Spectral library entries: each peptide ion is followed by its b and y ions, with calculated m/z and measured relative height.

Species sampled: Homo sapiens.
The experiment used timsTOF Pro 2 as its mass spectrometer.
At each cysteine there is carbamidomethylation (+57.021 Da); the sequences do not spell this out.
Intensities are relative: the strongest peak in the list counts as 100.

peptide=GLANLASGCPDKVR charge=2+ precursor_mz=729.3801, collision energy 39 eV
-----
274.187:44 = y2
356.193:50 = b4
402.282:81 = y3
469.277:14 = b5
540.314:25 = b6
614.362:24 = y5
627.346:43 = b7
774.393:26 = y6
831.414:43 = y7
844.398:30 = b9
918.446:98 = y8
989.483:100 = y9
1102.567:8 = y10
1216.610:11 = y11
1287.647:5 = y12
-----

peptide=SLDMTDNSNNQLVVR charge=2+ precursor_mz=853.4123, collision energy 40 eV
-----
274.187:68 = y2
316.150:100 = b3
373.256:30 = y3
447.191:32 = b4
486.340:91 = y4
548.238:15 = b5
614.398:40 = y5
663.265:48 = b6
728.441:7 = y6
777.308:7 = b7
842.484:17 = y7
864.340:7 = b8
929.516:16 = y8
978.383:75 = b9
1043.559:39 = y9
1092.426:47 = b10
1158.586:25 = y10
1220.485:7 = b11
1259.634:86 = y11
1333.569:22 = b12
1390.674:7 = y12
1505.701:7 = y13
1618.785:14 = y14
-----

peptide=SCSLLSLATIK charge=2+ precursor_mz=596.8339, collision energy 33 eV
-----
260.197:60 = y2
335.102:47 = b3
361.245:50 = y3
432.282:31 = y4
448.186:27 = b4
545.366:59 = y5
561.270:30 = b5
632.398:72 = y6
745.482:100 = y7
761.386:20 = b7
858.566:53 = y8
945.598:85 = y9
-----

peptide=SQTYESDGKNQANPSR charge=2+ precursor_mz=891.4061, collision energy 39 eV
-----
359.204:100 = y3
473.247:57 = y4
544.284:51 = y5
786.385:12 = y7
811.310:59 = b7
971.502:74 = y9
1086.529:12 = y10
1110.470:43 = b10
1173.561:26 = y11
1302.603:12 = y12
1423.608:56 = b13
-----

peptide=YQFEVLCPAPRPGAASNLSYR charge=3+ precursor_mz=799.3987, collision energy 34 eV
-----
292.129:100 = b2
338.182:25 = y2
439.198:32 = b3
518.265:43 = y10 2+
568.240:28 = b4
644.841:50 = y12 2+
652.341:11 = y5
667.309:5 = b5
680.360:13 = y13 2+
681.337:24 = b11 2+
728.886:93 = y14 2+
739.373:58 = y6
758.374:12 = b13 2+
780.393:25 = b6
808.902:77 = y15 2+
810.410:11 = y7
865.444:38 = y16 2+
914.978:38 = y17 2+
940.423:14 = b7
979.499:13 = y18 2+
1035.522:26 = y10
1053.033:71 = y19 2+
1108.513:38 = b9
1117.063:13 = y20 2+
-----

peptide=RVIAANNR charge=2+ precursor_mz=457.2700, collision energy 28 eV
-----
440.298:52 = b4
511.335:91 = b5
545.279:91 = y5
625.378:100 = b6
658.363:18 = y6
739.421:57 = b7
757.432:41 = y7
-----

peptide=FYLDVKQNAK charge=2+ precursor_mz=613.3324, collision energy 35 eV
-----
332.193:37 = y3
424.223:15 = b3
460.251:100 = y4
588.346:57 = y5
687.415:65 = y6
915.526:86 = y8
1079.552:12 = b9
-----

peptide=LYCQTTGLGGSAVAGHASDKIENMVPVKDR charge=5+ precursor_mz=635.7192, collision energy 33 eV
-----
307.685:63 = y5 2+
437.185:31 = b3
517.309:51 = y4
565.244:15 = b4
614.362:93 = y5
664.871:65 = y11 2+
666.292:100 = b5
713.430:44 = y6
801.419:64 = y14 2+
844.471:93 = y7
869.949:33 = y15 2+
898.460:16 = y16 2+
933.978:84 = y17 2+
958.514:72 = y8
994.466:40 = b9
1087.556:47 = y9
1091.058:33 = y21 2+
1204.621:51 = y24 2+
1328.735:77 = y11
-----